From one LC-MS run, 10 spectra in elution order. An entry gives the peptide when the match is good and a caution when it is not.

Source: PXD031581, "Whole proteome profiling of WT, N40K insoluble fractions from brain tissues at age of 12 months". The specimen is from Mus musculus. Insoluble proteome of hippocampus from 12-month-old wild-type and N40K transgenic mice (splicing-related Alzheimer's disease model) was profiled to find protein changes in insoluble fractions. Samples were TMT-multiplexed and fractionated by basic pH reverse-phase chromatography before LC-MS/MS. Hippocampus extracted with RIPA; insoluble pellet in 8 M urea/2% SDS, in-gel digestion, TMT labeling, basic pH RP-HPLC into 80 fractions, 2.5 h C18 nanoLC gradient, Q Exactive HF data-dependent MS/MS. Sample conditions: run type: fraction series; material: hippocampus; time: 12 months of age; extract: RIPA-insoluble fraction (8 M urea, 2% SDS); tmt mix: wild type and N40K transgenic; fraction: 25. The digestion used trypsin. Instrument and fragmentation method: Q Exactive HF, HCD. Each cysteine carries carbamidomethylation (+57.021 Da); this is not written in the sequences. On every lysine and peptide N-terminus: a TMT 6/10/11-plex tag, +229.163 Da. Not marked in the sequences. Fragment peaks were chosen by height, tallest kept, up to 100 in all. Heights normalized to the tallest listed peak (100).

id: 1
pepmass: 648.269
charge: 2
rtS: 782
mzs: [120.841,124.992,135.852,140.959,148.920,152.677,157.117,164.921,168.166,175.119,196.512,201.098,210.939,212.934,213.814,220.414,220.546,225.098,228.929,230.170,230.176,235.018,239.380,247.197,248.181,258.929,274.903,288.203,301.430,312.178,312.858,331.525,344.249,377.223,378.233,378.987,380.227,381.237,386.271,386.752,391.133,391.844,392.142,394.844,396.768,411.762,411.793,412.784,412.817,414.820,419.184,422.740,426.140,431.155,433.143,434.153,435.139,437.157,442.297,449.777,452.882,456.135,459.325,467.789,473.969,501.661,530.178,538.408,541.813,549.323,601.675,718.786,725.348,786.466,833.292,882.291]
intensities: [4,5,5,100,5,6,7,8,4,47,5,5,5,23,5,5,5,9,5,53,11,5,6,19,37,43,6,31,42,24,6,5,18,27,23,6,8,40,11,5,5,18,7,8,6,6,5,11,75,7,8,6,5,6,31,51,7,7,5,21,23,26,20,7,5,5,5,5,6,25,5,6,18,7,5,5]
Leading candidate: unknown

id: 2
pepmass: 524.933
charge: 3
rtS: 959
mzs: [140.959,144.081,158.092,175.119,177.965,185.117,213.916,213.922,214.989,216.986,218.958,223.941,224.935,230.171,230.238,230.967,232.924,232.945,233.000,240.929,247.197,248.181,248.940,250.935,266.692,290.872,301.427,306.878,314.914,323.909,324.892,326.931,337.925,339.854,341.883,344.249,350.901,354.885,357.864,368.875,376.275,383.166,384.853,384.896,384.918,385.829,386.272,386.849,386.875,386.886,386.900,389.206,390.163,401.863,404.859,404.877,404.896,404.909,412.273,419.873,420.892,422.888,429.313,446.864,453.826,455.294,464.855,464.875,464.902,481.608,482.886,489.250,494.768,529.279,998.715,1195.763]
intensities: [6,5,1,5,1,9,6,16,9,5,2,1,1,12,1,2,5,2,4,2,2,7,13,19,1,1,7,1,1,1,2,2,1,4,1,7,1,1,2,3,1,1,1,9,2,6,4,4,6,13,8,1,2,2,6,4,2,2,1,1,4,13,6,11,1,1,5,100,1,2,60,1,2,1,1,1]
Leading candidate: unknown

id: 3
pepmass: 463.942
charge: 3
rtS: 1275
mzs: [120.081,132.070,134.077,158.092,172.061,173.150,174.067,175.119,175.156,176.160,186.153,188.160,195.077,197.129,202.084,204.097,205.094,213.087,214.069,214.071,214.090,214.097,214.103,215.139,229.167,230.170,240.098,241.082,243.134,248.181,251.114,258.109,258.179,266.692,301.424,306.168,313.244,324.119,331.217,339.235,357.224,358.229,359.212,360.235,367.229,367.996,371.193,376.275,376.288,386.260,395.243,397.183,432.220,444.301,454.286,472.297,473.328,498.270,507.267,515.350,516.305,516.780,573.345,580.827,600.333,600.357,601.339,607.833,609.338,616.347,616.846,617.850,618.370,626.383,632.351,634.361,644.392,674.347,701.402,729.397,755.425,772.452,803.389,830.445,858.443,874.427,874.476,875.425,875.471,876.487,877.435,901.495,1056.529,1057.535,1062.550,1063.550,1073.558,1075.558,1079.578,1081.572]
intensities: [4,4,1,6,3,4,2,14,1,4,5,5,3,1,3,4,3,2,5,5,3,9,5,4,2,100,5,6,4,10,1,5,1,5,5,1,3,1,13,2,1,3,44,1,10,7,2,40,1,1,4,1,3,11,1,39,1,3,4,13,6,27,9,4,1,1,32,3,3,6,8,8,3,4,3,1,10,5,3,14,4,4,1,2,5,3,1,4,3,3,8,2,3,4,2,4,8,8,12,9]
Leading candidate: ELEQERK
How sure: fairly high, 85%
Runners-up: none in contention
Modifications: only the fixed ones; Explained intensity: 50%; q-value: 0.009
Peak annotations:
intact tag: 230.170
y2-NH3 2+: 258.179
y2 2+: 266.692
b1: 359.212
int(LEQ): 371.193
y1: 376.275
y4 2+: 395.243
a2: 444.301
b2-H2O: 454.286
b2: 472.297
y2-NH3: 515.350
y6 2+: 516.305
a3: 573.345
b3: 601.339
y3-NH3: 644.392
a4: 701.402
b4: 729.397
y4-NH3: 772.452
a5: 830.445
b5: 858.443
y5-NH3: 901.495

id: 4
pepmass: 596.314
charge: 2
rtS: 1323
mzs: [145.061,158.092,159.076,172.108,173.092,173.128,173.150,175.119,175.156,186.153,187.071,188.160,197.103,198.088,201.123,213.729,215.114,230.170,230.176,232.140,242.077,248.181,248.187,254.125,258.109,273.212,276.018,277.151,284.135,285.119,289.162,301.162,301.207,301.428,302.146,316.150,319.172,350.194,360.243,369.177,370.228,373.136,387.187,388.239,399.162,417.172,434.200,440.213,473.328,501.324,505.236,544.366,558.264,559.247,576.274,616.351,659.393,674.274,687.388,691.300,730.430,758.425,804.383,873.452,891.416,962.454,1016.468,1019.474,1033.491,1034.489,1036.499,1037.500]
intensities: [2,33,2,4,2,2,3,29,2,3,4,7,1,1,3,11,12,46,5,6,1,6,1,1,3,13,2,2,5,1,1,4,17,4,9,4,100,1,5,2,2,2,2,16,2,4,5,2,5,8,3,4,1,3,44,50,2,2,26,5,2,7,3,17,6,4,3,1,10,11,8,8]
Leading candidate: ASLDAADSGR
How sure: high, 99%
Runners-up: none in contention
Modifications: only the fixed ones; Explained intensity: 81%; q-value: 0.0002; Source protein: Rap guanine nucleotide exchange factor 2 (Rapgef2, Q8CHG7); Protein's organism: Mus musculus
Peak annotations:
int(SG): 145.061
y1-NH3: 158.092
int(DA-CO): 159.076
int(SL-CO): 173.128
y1: 175.119
int(DA): 187.071
int(SL): 201.123
y2-NH3: 215.114
intact tag: 230.170
y2: 232.140
int(DAA): 258.109
a1: 273.212
y3-H2O: 301.162
b1: 301.207
y3-NH3: 302.146
int(SLD): 316.150
y3: 319.172
a2: 360.243
b2-H2O: 370.228
int(DAAD): 373.136
int(SLDA): 387.187
b2: 388.239
y4-NH3: 417.172
y4: 434.200
a3: 473.328
b3: 501.324
y5: 505.236
y6-H2O: 558.264
y6-NH3: 559.247
y6: 576.274
b4: 616.351
a5: 659.393
y7-NH3: 674.274
b5: 687.388
y7: 691.300
a6: 730.430
b6: 758.425
y8: 804.383
b7: 873.452
y9: 891.416

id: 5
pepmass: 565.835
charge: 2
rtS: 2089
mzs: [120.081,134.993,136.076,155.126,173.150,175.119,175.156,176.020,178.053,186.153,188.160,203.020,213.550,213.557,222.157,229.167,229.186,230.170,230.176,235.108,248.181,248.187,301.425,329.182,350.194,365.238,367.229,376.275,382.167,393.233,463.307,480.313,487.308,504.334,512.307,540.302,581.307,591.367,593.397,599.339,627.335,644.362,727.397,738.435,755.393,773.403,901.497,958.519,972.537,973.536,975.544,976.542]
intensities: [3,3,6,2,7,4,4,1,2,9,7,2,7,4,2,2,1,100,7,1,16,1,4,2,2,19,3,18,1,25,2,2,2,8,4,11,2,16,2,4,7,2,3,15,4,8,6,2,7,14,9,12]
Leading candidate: unassigned

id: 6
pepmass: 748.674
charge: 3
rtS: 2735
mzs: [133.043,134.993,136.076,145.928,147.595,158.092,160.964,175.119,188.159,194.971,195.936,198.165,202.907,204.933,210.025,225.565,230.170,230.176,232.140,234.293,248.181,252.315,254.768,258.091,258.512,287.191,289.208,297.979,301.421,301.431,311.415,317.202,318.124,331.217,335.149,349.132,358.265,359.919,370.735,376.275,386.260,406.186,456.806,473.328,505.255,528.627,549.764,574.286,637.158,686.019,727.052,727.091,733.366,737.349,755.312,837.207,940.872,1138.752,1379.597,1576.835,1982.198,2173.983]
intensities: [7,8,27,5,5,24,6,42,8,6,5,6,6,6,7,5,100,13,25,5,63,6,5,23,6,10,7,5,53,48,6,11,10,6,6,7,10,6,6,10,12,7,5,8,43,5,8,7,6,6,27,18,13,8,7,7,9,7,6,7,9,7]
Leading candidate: SPCYIDRDCDLDVACR
How sure: high, 98%
Runners-up: none in contention
Modifications: only the fixed ones; Explained intensity: 39%; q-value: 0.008
Peak annotations:
immonium C(cam): 133.043
immonium Y: 136.076
y1-NH3: 158.092
y1: 175.119
intact tag: 230.170
a1: 289.208
b1: 317.202
y2-NH3: 318.124
y2: 335.149
a2: 386.260
y3: 406.186
y4: 505.255
b3: 574.286
y6: 733.366
b4: 737.349
b9-NH3: 1379.597

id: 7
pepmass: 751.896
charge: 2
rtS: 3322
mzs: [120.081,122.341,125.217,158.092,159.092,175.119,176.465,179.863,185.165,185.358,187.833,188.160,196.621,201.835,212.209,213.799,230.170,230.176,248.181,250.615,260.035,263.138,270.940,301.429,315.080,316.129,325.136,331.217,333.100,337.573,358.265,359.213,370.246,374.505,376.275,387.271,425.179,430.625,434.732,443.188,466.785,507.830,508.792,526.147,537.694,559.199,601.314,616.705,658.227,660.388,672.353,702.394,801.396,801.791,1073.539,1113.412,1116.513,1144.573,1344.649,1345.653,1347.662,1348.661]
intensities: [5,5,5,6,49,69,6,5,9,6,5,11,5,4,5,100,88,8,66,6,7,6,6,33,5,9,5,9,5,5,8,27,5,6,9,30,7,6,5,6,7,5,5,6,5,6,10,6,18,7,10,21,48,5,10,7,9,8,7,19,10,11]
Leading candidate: EAGGGAEWELVR
How sure: high, 99%
Runners-up: none in contention
Modifications: only the fixed ones; Explained intensity: 44%; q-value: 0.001; Source protein: Uncharacterized protein (Ahcyl2, Q3TMT7); Protein's organism: Mus musculus
Peak annotations:
y1-NH3: 158.092
immonium W: 159.092
y1: 175.119
intact tag: 230.170
a1: 331.217
b1: 359.213
y3-NH3: 370.246
y3: 387.271
b5: 601.314
b6: 672.353
y5: 702.394
b7: 801.396
y10: 1073.539
b9: 1116.513
y11: 1144.573

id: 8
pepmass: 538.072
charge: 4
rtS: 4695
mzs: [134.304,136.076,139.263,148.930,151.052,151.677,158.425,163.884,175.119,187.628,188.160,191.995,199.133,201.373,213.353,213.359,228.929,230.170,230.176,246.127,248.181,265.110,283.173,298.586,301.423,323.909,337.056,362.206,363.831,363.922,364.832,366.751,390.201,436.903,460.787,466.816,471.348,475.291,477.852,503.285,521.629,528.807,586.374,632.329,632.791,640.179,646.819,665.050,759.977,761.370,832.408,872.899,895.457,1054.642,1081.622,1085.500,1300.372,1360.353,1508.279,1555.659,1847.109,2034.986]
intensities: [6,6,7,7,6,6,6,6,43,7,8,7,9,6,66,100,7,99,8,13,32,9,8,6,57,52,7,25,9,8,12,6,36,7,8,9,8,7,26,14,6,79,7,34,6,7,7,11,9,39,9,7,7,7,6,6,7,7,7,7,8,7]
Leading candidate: CIEEAIDKLSKR
How sure: fairly high, 95%
Runners-up: none in contention
Modifications: only the fixed ones; Explained intensity: 31%; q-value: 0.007
Peak annotations:
y1: 175.119
intact tag: 230.170
a1: 362.206
y5 3+: 363.922
y4 2+: 366.751
b1: 390.201
a2: 475.291
b2: 503.285
int(IDK): 586.374
b3: 632.329
b4: 761.370
b5: 832.408

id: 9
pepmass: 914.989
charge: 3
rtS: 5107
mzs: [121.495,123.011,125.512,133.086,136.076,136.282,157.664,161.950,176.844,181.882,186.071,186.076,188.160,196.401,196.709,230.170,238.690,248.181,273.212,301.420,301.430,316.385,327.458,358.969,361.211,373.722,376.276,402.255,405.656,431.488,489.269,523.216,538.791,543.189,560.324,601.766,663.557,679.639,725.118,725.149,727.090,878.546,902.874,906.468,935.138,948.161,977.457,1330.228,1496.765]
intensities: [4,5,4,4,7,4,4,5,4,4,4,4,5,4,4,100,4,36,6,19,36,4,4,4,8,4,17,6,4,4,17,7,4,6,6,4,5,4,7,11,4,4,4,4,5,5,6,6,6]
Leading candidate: unidentified

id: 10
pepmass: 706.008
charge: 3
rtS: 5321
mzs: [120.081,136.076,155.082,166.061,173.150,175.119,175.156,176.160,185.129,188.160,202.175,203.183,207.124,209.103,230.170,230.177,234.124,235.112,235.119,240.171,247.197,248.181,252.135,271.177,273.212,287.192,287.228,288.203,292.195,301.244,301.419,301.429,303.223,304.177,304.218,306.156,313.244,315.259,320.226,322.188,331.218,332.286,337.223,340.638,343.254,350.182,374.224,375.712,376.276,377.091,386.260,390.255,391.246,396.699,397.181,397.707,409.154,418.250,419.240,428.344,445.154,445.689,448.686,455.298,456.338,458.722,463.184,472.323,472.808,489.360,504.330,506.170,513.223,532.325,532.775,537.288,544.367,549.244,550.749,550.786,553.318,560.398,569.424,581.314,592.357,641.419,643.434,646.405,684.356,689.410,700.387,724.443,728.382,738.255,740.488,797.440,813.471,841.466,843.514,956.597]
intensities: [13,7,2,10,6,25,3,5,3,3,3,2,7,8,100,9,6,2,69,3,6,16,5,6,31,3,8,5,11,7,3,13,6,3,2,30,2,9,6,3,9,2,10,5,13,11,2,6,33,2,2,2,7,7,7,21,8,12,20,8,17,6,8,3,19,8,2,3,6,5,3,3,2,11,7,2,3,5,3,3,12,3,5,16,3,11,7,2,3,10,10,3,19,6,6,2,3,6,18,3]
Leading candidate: no confident match